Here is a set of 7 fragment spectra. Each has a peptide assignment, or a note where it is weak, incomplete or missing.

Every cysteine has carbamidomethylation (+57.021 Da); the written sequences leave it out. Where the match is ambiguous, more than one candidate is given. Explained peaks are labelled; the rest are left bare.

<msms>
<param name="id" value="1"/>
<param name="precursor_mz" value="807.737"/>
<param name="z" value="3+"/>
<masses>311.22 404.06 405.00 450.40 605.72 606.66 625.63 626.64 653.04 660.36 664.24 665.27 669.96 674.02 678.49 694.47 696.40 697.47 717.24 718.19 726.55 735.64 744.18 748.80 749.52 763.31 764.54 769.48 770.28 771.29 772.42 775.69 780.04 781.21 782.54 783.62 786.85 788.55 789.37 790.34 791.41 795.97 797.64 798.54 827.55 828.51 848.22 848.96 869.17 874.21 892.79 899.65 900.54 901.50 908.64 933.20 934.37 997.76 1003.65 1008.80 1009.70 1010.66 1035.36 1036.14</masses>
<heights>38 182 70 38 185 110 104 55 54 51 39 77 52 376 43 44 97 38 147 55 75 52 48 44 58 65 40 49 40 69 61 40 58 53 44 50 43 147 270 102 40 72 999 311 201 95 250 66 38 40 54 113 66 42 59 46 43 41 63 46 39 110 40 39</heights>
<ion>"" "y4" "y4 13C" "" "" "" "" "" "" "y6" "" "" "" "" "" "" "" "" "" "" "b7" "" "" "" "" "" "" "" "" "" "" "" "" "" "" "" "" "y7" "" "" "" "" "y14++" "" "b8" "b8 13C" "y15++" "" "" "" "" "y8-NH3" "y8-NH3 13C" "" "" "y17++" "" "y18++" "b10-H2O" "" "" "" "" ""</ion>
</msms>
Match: ILAEEGLTPPPEEQQQQQEGAK isolated at M+1 [90%]
Modifications: none
Chemical formula: C103H166N28O39
Protein: PUA domain-containing protein (CHLRE_16g649400v5, A0A2K3CSS2)
Position in protein: 418-439
Organism: Chlamydomonas reinhardtii

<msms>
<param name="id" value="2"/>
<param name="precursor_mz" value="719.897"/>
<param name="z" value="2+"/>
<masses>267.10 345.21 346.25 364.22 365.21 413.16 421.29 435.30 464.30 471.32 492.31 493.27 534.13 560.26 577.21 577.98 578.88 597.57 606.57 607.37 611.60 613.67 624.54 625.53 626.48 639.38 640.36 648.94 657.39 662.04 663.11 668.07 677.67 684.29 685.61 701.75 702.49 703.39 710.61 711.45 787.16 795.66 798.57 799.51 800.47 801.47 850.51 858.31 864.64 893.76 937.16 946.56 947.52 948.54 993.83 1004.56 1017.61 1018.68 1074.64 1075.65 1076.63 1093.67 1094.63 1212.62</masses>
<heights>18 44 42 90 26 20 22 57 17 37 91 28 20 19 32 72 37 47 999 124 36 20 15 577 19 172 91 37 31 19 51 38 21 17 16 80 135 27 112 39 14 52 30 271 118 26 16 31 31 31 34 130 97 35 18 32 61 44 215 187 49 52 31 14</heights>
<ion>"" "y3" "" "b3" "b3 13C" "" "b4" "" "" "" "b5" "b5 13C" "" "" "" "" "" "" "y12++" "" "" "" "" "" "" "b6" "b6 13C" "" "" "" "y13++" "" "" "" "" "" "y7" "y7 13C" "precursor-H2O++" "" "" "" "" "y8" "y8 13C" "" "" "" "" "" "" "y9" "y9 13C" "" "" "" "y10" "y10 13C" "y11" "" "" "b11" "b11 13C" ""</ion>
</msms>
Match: LLHGAFPAASQPTK isolated at M+1 [99%]
Modifications: none
Chemical formula: C66H104N18O18
Protein: Clathrin adaptor alpha/beta/gamma-adaptin appendage Ig-like subdomain domain-containing protein (CHLRE_12g488850v5, A0A2K3D282)
Position in protein: 541-554
Organism: Chlamydomonas reinhardtii

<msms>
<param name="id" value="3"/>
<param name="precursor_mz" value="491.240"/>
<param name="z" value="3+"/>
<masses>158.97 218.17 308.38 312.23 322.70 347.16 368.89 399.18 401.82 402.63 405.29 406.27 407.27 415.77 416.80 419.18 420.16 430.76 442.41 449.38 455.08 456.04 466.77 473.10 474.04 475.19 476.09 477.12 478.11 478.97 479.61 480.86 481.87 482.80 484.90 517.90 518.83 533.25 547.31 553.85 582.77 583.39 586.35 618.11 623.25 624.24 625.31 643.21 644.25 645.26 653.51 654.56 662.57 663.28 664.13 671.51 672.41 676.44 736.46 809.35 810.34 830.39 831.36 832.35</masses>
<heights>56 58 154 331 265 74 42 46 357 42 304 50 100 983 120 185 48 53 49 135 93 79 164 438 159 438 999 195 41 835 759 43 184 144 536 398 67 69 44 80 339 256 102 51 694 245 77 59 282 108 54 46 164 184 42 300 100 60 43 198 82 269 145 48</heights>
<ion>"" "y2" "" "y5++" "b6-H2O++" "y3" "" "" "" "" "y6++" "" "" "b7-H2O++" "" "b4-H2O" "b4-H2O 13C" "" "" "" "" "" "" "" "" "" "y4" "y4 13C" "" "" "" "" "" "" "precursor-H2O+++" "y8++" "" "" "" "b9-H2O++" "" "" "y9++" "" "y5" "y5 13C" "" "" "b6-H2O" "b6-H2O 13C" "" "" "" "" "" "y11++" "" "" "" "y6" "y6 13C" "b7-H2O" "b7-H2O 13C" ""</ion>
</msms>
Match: EGIHPQWFEEAK isolated at M+1 [99%]
Modifications: none
Chemical formula: C68H95N17O20
Protein: 50S ribosomal protein L31 (CHLRE_08g365400v5, A8J3Z3)
Position in protein: 37-48
Organism: Chlamydomonas reinhardtii

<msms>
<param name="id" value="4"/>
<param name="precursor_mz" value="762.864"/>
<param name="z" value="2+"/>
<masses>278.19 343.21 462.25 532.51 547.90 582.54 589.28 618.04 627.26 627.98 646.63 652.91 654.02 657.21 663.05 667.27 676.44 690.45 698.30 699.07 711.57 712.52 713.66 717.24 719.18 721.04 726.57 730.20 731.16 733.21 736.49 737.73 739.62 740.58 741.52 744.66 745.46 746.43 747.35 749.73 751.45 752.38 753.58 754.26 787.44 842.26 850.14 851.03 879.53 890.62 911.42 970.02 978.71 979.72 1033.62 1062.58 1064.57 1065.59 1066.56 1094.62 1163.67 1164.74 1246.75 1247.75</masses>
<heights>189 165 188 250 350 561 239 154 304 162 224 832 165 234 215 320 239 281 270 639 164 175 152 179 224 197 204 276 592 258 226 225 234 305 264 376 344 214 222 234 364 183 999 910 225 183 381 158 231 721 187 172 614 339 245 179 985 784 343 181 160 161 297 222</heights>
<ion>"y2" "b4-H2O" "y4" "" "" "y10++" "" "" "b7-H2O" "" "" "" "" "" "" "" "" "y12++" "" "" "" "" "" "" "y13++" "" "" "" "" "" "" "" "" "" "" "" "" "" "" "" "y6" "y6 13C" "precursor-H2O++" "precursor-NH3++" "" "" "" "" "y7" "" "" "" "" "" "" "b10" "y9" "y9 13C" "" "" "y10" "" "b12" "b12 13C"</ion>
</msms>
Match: SGSEVGQKCEALMK isolated at M+1 [99%]
Modifications: only the fixed ones
Chemical formula: C61H106N18O23S2

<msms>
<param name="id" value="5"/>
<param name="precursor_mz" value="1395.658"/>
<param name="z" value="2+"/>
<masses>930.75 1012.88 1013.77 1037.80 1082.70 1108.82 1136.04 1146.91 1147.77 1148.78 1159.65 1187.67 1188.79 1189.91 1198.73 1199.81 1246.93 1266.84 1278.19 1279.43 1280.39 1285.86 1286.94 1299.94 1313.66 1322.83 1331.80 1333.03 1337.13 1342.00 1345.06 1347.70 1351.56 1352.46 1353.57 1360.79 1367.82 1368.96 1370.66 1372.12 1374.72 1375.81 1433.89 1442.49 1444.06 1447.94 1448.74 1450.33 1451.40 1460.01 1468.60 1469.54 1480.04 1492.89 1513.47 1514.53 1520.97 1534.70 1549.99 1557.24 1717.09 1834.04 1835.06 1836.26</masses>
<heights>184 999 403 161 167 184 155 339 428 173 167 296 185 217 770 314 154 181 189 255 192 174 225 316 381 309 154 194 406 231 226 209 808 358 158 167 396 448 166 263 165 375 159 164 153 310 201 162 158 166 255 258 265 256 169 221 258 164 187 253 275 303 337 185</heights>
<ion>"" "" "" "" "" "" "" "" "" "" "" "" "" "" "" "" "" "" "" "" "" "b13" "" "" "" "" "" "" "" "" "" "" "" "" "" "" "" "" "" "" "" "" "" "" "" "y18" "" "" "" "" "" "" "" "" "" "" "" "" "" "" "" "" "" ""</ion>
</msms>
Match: LPDVRMTEAAGSGGGGGGAGGSTAGGGADRSR isolated at M+1 [30%]; GYNVSHSTEVSHVPMQIDMQTGMIK isolated at M+1 [10%]
Different peptides fit this precursor.

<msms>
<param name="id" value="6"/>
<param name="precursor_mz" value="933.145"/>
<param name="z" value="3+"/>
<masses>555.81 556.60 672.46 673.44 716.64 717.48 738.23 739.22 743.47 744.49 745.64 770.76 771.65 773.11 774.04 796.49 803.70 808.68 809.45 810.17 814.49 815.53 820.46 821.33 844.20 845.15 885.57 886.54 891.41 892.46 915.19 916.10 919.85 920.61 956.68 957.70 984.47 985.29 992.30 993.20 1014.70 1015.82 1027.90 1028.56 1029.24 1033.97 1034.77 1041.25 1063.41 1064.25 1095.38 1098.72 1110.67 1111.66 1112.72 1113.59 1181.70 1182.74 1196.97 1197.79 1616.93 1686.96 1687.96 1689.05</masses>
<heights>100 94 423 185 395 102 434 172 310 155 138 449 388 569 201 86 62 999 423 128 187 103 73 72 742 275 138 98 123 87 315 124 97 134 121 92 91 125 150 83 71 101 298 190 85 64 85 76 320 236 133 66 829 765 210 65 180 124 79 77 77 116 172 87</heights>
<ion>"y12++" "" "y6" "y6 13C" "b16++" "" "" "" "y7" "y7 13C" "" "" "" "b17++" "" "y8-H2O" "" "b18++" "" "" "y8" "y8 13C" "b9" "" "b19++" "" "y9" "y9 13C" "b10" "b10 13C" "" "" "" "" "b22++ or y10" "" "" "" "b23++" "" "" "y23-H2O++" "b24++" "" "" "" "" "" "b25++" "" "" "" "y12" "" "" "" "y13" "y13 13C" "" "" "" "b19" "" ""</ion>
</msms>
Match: TFGVDASAAAPVAMAAIAAPGAAAAPAVEEK isolated at M+1 [90%]
Modifications: none
Chemical formula: C123H198N32O40S
Protein: Uncharacterized protein (CHLRE_13g581650v5, A0A2K3D0E8)
Position in protein: 62-92
Organism: Chlamydomonas reinhardtii

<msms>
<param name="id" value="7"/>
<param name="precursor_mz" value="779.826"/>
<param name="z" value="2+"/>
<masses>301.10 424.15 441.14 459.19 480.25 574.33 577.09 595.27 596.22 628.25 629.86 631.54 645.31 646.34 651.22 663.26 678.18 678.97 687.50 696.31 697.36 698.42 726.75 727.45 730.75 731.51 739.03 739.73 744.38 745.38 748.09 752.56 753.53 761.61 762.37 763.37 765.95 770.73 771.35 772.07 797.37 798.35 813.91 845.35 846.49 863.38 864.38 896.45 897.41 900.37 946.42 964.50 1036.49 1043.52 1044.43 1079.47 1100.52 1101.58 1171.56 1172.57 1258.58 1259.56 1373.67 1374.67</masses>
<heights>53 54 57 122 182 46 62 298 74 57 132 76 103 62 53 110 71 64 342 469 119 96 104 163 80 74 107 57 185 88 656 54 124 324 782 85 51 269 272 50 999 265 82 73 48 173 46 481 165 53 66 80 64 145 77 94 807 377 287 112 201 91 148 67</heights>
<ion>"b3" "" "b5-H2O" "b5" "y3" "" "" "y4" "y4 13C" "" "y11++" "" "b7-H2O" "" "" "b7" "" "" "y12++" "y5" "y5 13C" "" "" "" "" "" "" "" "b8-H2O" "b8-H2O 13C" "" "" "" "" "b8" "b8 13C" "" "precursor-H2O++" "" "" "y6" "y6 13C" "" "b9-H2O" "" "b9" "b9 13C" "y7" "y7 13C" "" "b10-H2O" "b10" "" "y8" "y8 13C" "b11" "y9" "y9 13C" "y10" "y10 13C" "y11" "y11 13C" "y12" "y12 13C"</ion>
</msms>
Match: GQDSAGM(+15.99)VTTDW(+31.99)SR [85%]
Modifications: oxidation on M7 and dioxidation on W12
Chemical formula: C61H95N19O27S
Protein: amidophosphoribosyltransferase (CHLRE_05g234638v5, A0A2K3DSL4)
Position in protein: 108-121
Organism: Chlamydomonas reinhardtii

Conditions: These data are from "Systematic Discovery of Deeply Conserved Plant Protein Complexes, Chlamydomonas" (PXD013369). Organism of origin: Chlamydomonas reinhardtii. Co-fractionation mass spectrometry (CF-MS) of Chlamydomonas reinhardtii native protein extracts, used to find conserved plant protein complexes. Whole-organism extract of strain UTEX 90 was separated by size exclusion and by ion exchange chromatography. An attempted nuclear extract of the cell-wall-less strain UTEX 2337 was separated by size exclusion. Each fraction was analysed by LC-MS/MS. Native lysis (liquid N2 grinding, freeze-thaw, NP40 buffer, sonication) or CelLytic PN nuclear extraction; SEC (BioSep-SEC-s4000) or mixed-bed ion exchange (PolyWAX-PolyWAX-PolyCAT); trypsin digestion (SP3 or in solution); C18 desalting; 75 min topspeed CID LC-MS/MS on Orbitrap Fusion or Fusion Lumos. The sample was digested using trypsin. Expect fragment mass errors of up to 0.5 m/z.